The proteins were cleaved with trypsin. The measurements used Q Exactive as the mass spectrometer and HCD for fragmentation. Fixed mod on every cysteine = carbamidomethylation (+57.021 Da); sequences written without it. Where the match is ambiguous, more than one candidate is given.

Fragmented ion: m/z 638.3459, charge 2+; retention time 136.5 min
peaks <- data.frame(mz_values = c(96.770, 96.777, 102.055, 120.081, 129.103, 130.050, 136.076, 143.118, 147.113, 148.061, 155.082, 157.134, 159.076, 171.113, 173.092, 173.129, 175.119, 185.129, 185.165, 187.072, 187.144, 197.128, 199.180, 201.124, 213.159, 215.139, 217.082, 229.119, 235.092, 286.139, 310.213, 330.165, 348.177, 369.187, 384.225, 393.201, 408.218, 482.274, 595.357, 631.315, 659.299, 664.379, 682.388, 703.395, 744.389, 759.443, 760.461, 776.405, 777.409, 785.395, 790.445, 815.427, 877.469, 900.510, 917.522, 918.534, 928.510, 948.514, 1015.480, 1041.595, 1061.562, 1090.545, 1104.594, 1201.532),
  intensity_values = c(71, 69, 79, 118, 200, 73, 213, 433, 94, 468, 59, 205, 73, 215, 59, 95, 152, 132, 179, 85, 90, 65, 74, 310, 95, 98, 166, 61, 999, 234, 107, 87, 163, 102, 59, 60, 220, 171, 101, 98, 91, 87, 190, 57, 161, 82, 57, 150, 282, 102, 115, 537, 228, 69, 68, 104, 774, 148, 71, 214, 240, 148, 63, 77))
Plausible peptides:
1) KSATENIAILSE (very strong, 99%)
Matched intensity: 38% | Bonds covered: 5 of 11 | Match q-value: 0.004 | Neutral mass: 1274.677 Da | Specificity: one end was not made by the enzyme
Fragment annotation:
- 102.055: imm E
- 130.050: y1-18
- 148.061: y1
- 217.082: y2-18
- 235.092: y2
- 330.165: y3-18
- 348.177: y3
- 408.218: b8^2+
- 744.389: b7
- 815.427: b8
- 900.510: a9
- 928.510: b9
- 1041.595: b10